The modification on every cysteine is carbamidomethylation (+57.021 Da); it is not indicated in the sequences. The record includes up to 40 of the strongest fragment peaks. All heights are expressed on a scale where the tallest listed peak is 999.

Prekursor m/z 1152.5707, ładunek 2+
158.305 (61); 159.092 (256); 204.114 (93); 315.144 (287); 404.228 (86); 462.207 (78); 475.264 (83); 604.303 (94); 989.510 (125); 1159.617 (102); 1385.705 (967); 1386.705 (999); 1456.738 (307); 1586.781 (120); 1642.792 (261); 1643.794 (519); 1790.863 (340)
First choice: VTWQFGEAPEGLSAQVEATGAR
Confidence: 0.90
Modifications: none | Formula: C101H154N28O34 | Precursor error: +3.7 ppm | Intensity explained: 75% | Cleavages seen: 8 of 21 | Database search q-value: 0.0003 | Neutral mass: 2303.127 Da
Labelled peaks: imm W at 159.092; internal WQ at 315.144; y4 at 404.228; y5 at 475.264; y6 at 604.303; y10 at 989.510; y12 at 1159.617; y14 at 1385.705; y14 M+1 at 1386.705; y15 at 1456.738; y17 at 1642.792

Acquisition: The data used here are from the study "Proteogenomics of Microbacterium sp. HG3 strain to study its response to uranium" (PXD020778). organism=Microbacterium sp. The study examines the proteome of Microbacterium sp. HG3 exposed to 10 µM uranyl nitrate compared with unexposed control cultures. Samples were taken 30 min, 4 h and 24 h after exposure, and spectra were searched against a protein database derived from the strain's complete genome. Proteins were cut into peptides with trypsin. Data were collected on Q Exactive HF.